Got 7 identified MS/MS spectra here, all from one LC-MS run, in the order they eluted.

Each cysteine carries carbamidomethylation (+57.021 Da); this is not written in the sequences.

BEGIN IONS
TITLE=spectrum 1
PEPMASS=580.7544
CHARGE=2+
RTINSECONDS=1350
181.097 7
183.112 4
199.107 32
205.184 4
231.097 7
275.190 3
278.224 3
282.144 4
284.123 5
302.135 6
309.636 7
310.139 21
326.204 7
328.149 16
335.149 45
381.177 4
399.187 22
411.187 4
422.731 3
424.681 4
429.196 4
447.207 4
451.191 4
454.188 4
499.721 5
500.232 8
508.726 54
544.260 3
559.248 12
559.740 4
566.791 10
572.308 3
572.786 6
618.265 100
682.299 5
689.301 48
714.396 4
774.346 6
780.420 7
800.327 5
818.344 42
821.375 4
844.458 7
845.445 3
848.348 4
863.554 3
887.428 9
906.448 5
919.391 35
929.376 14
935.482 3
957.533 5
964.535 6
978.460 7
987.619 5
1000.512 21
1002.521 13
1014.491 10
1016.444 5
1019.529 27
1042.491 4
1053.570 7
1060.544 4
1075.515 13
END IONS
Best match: [+43.0058]-TPTEAPADCR (almost certain)
Modifications: carbamylation on the N-terminus
Monoisotopic mass: 1159.4928 Da
Precursor mass error: +1.3 ppm
Source protein: E3 ubiquitin-protein ligase HUWE1 (HUWE1, Q7Z6Z7)
Fragment matches: y2+ +CR 335.149, y5+ +PAD 618.265, y5++ 309.636, y6+ +A 689.301, y7+ +E 818.344, y8+ +T 919.391, y9+ +P 1016.444, y9++ 508.726, y7-H2O+ 800.327, y8-H2O++ 451.191, y9-H2O++ 499.721, b4-H2O+ 454.188, int(PT-H2O) 181.097, int(PT) 199.107, int(TE) 231.097, int(PAD) 284.123, int(TEA) 302.135, int(PTE-H2O) 310.139, int(PTE) 328.149, int(PTEA) 399.187

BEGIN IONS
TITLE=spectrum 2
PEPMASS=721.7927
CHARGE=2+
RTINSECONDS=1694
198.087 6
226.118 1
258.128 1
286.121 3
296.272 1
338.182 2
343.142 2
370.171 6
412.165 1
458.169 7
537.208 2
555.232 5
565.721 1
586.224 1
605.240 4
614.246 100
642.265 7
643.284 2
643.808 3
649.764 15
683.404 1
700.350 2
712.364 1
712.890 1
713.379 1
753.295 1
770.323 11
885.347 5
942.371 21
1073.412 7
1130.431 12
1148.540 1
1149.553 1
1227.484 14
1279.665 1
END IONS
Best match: [+43.0058]-TAPGMGDQSGCYR (almost certain)
Modifications: carbamylation on the N-terminus
Monoisotopic mass: 1441.5714 Da
Precursor mass error: -0.4 ppm
Fragment matches: y2+ +YR 338.182, y4+ +GC 555.232, y5+ +S 642.265, y6+ +Q 770.323, y7+ +D 885.347, y8+ +G 942.371, y9+ +M 1073.412, y9++ 537.208, y10+ +G 1130.431, y10++ 565.721, y11+ +P 1227.484, y11++ 614.246, y12++ +A 649.764, b4+ 370.171, y6-NH3+ 753.295, y11-H2O++ 605.240, b2-H2O+ 198.087, int(APG) 226.118, int(PGM) 286.121, int(PGMG) 343.142, int(PGMGD) 458.169, int(PGMGDQ) 586.224

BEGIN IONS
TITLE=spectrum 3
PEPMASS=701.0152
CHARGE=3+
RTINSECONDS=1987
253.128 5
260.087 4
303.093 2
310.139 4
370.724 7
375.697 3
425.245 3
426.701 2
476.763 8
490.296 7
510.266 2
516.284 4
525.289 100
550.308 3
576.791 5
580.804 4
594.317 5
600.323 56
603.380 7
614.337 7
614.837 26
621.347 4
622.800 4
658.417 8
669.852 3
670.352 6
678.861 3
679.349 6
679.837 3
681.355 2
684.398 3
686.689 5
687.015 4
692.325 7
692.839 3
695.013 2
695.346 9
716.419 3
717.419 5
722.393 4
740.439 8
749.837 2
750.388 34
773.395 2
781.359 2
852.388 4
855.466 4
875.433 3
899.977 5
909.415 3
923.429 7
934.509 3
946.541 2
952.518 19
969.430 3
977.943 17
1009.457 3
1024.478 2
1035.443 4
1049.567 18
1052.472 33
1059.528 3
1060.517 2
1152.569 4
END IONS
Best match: [+43.0058]-SGDPRPQAAEPPDHLTITR (almost certain)
Modifications: carbamylation on the N-terminus
Monoisotopic mass: 2100.0348 Da
Precursor mass error: -5.3 ppm
Fragment matches: y4+ 490.296, y5+ +L 603.380, y6+ +H 740.439, y6++ 370.724, y7+ +D 855.466, y8+ +P 952.518, y8++ 476.763, y9+ +P 1049.567, y9++ 525.289, y16++ 899.977, y16+++ 600.323, b3+ +[+43.0058]-SGD 303.093, b7+ 781.359, b8+ +A 852.388, b8++ 426.701, b9+ +A 923.429, b10+ +E 1052.472, b14++ 749.837, y8-H2O+ 934.509, y9-H2O++ 516.284, y10-H2O++ 580.804, b10-NH3+ 1035.443, a10+ 1024.478, prec-H2O+++ 695.013, prec-NH3+++ 695.346, int(PPD) 310.139, int(PRPQA) 550.308, int(PRPQAA) 621.347

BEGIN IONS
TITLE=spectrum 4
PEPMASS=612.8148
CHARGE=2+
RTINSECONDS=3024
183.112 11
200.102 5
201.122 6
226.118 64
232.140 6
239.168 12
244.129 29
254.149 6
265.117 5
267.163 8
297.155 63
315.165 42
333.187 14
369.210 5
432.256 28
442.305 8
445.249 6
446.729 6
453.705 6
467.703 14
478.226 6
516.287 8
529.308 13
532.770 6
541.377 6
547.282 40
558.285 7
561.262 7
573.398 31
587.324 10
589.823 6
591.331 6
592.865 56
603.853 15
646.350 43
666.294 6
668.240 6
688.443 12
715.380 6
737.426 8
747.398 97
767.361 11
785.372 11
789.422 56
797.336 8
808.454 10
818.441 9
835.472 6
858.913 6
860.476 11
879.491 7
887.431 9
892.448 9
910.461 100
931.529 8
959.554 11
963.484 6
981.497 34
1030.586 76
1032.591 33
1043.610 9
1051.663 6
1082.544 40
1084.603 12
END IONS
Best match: [+43.0058]-VTAYTVDVTGR (almost certain)
Modifications: carbamylation on the N-terminus
Monoisotopic mass: 1223.6146 Da
Precursor mass error: +0.4 ppm
Source protein: Neuroblast differentiation-associated protein AHNAK (AHNAK, Q09666)
Fragment matches: y2+ +GR 232.140, y3+ +T 333.187, y4+ +V 432.256, y5+ +D 547.282, y6+ +V 646.350, y7+ +T 747.398, y8+ +Y 910.461, y9+ +A 981.497, y10+ +T 1082.544, b2+ +[+43.0058]-VT 244.129, b3+ +A 315.165, b4+ +Y 478.226, y8-H2O++ 446.729, y9-H2O+ 963.484, y10-H2O++ 532.770, b2-H2O+ 226.118, b3-H2O+ 297.155, b5-H2O+ 561.262, int(TV-H2O) 183.112, int(TV) 201.122, int(YT) 265.117

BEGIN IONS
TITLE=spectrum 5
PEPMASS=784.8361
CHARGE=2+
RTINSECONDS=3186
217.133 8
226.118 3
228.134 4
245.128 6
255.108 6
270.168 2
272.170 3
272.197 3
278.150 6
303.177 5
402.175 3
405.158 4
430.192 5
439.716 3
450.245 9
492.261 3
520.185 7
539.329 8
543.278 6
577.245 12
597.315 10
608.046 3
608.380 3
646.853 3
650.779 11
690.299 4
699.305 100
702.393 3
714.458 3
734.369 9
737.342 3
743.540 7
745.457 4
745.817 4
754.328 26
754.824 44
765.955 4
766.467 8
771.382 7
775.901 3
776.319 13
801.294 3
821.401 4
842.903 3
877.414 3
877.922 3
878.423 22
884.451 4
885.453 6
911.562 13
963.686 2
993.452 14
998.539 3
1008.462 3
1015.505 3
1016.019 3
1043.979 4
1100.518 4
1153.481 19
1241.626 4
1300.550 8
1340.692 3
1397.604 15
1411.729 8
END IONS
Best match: [+43.0058]-QPFCDGSHFFQR (almost certain)
Modifications: carbamylation on the N-terminus
Monoisotopic mass: 1567.6626 Da
Precursor mass error: -3.2 ppm
Source protein: CDGSH iron-sulfur domain-containing protein 3, mitochondrial (CISD3, P0C7P0)
Fragment matches: y2+ +QR 303.177, y3+ +F 450.245, y4+ +F 597.315, y5+ +H 734.369, y6+ +S 821.401, y7+ +G 878.423, y7++ 439.716, y8+ +D 993.452, y9+ +C 1153.481, y9++ 577.245, y10+ +F 1300.550, y10++ 650.779, y11+ +P 1397.604, y11++ 699.305, y11-H2O++ 690.299, prec-NH3++ 776.319, int(PF-CO) 217.133, int(PF) 245.128, int(PFC) 405.158, int(PFCD) 520.185

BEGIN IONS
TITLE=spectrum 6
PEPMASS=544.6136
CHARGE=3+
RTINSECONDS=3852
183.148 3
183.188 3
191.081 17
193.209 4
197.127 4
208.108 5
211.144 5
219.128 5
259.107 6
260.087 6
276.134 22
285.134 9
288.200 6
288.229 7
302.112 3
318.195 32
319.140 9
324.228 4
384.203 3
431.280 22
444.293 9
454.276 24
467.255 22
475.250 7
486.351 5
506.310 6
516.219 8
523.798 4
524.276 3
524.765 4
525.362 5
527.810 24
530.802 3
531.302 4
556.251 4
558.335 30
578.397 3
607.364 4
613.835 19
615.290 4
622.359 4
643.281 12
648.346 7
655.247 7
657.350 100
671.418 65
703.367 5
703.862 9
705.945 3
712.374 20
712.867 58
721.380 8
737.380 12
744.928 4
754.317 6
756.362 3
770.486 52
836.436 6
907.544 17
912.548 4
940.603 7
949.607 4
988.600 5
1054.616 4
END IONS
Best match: [+43.0058]-FQSGDFHVINGVLR (almost certain)
Modifications: carbamylation on the N-terminus
Monoisotopic mass: 1630.8216 Da
Precursor mass error: -1.6 ppm
Source protein: Exportin-2 (CSE1L, P55060)
Fragment matches: y2+ +LR 288.200, y4+ +GV 444.293, y5+ +N 558.335, y6+ +I 671.418, y7+ +V 770.486, y8+ +H 907.544, y8++ 454.276, y9+ +F 1054.616, y9++ 527.810, y11++ +GD 613.835, y12++ +S 657.350, y13++ +Q 721.380, b1+ +[+43.0058]-F 191.081, b2+ +Q 319.140, y12-H2O++ 648.346, y13-H2O++ 712.374, y13-NH3++ 712.867, b2-NH3+ 302.112, int(SGD) 260.087, int(FH) 285.134, int(FHV) 384.203

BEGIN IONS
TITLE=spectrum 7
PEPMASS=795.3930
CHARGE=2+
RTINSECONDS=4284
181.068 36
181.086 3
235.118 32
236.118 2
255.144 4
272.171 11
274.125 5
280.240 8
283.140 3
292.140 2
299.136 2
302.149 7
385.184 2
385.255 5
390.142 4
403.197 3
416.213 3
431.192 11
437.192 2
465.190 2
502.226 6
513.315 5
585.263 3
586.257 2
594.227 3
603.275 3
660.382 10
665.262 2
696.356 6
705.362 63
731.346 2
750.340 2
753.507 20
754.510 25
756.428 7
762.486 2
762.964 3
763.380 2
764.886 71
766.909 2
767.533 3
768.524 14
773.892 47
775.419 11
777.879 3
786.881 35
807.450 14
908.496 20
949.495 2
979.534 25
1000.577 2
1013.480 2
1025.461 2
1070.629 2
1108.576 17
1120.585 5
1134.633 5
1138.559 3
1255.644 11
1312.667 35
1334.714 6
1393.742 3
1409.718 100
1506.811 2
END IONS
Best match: [+43.0058]-HPGFEATFFQLPR (almost certain)
Modifications: carbamylation on the N-terminus
Monoisotopic mass: 1588.7787 Da
Precursor mass error: -4.5 ppm
Source protein: Suppressor of tumorigenicity 14 protein (ST14, Q9Y5Y6)
Fragment matches: y2+ +PR 272.171, y3+ +L 385.255, y4+ +Q 513.315, y5+ +F 660.382, y6+ +F 807.450, y7+ +T 908.496, y8+ +A 979.534, y9+ +E 1108.576, y10+ +F 1255.644, y11+ +G 1312.667, y12+ +P 1409.718, y12++ 705.362, b10++ 603.275, y2-NH3+ 255.144, y12-H2O++ 696.356, prec-NH3++ 786.881, int(PGF) 302.149, int(PGFE) 431.192, int(PGFEA) 502.226

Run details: The sample comes from Homo sapiens. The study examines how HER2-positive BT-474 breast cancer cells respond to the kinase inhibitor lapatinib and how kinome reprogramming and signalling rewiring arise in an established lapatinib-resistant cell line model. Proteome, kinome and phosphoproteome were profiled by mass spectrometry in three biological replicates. Conditions of this sample: strain: BT-474; material: cultured breast cancer cells; extract: full proteome, hydrophilic strong anion exchange fractionation; fraction: 7. Proteins were proteolysed with trypsin. These are HCD spectra.